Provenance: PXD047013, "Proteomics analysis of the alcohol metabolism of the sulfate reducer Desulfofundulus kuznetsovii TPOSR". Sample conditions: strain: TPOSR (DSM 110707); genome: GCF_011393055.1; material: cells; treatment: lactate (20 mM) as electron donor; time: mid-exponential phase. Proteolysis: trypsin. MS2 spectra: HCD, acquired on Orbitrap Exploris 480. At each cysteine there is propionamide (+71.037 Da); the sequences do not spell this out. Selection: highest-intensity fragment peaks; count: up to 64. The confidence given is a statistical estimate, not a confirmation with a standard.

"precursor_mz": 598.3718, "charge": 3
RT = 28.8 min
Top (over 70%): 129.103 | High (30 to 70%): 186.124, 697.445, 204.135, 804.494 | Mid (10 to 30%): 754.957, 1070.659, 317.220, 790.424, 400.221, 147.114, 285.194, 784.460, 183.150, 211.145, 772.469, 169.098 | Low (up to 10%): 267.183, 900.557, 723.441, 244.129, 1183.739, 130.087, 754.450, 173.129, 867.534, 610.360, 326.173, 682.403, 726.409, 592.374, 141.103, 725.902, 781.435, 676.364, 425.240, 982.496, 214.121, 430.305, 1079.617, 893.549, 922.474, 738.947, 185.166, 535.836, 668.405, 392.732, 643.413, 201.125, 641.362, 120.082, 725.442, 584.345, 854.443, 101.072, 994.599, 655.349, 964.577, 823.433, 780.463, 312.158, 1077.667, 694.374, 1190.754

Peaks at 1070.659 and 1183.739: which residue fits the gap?
The match is leucine or isoleucine (L/I): gap 113.080, residue mass 113.084.

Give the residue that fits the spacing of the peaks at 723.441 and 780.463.
A residue mass of 57.021, that of glycine (G), matches the observed gap of 57.022.

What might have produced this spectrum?
GKVDPLIGLKENVIIGK (confidence 0.99)

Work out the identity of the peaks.
147.114 → y1 +K
204.135 → y2 +G
317.220 → y3 +I
430.305 → y4 +I
643.413 → y6 +NV
772.469 → y7 +E
900.557 → y8 +K
1070.659 → y10 +GL
535.836 → y10 2+
1183.739 → y11 +I
592.374 → y11 2+
697.445 → y13 2+ +PL
754.957 → y14 2+ +D
804.494 → y15 2+ +V
186.124 → b2 +GK
285.194 → b3 +V
400.221 → b4 +D
610.360 → b6 +PL
723.441 → b7 +I
780.463 → b8 +G
893.549 → b9 +L
682.403 → b13 2+
738.947 → b14 2+ +I
129.103 → y1-H2O
130.087 → y1-NH3
754.450 → y7-H2O
169.098 → b2-NH3
267.183 → b3-H2O
183.150 → int(PL-CO)
211.145 → int(PL)
214.121 → int(NV)
312.158 → int(VDP)
326.173 → int(DPL)
425.240 → int(VDPL)